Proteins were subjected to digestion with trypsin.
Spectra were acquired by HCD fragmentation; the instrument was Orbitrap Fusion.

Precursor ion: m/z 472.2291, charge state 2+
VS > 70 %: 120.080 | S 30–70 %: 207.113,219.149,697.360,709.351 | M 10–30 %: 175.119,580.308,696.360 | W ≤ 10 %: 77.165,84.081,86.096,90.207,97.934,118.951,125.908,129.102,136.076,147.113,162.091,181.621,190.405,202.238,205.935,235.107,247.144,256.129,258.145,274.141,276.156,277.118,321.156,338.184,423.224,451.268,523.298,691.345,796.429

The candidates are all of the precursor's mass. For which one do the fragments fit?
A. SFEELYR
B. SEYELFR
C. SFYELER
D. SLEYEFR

Option: A; peptide: SFEELYR. Count of matched b and y ions: 6 for A, 1 for B, 3 for C and 1 for D.

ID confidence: 0.99
Annotation: y1 (175.119) | y2 (338.184) | y3 (451.268) | y4 (580.308) | y5 (709.351) | b2 (235.107) | y2-NH3 (321.156) | y5-H2O (691.345) | a2 (207.113) | internal FE (277.118) | Imm-L/I (86.096) | Imm-F (120.080) | Imm-Y (136.076)